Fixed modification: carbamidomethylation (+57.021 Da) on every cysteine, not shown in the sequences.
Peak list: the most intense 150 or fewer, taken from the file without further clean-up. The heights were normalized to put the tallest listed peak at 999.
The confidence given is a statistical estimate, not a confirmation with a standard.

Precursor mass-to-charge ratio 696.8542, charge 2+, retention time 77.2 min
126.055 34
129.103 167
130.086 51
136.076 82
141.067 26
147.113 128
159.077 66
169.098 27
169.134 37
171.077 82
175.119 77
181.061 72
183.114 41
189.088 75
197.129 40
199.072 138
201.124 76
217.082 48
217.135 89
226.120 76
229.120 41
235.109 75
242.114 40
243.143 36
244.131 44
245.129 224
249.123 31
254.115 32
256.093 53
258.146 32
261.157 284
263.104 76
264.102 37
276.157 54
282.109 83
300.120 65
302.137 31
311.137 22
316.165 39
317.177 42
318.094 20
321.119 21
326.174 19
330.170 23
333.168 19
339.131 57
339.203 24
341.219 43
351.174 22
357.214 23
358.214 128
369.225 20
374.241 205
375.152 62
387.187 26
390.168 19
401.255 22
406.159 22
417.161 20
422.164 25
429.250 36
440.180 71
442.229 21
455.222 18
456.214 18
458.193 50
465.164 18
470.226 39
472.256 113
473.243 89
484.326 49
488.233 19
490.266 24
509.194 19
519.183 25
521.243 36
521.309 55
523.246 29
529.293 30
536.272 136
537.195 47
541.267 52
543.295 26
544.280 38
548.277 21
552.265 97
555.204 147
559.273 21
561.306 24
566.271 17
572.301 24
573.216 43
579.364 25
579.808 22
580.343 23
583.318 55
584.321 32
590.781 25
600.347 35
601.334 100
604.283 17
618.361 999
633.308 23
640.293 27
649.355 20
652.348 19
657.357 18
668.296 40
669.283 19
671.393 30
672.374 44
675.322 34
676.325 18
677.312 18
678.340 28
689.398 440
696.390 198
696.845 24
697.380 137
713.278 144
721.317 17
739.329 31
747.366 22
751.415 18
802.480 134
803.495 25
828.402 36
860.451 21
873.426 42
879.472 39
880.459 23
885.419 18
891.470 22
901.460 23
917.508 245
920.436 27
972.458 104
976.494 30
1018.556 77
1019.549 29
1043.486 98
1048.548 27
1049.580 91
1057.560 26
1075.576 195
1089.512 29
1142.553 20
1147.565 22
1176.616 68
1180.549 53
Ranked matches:
  ESTGTDLAPFLNK, 0.99
PTMs: none
Monoisotopic mass: 1391.6933 Da
Error: +0.4 ppm
Matched intensity: 51%
Cleavages seen: 11 of 12
Residues the ladder does not order: E1-S2
Identified fragments: 129.10: y1-H2O | 130.09: y1-NH3 | 141.07: internal TG-H2O | 147.11: y1 | 159.08: internal TG | 169.10: internal AP | 189.09: a2 | 199.07: b2-H2O | 201.12: internal DL-CO | 217.08: b2 | 217.14: internal PF-CO | 229.12: internal DL | 243.14: y2-H2O | 244.13: y2-NH3 | 245.13: internal PF | 261.16: y2 | 300.12: b3-H2O | 316.17: internal APF | 357.21: y3-NH3 | 358.21: internal PFL | 374.24: y3 | 375.15: b4 | 387.19: internal GTDL | 429.25: internal LAPF | 458.19: b5-H2O | 472.26: internal PFLN | 521.31: y4 | 529.29: y10-H2O 2+ | 573.22: b6-H2O | 579.81: y11-H2O 2+ | 601.33: y5-NH3 | 618.36: y5 | 672.37: y6-NH3 | 689.40: y6 | 802.48: y7 | 917.51: y8 | 1018.56: y9 | 1057.56: y10-H2O | 1075.58: y10 | 1176.62: y11

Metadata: Proteolysis: trypsin. Source instrument: Orbitrap Fusion Lumos.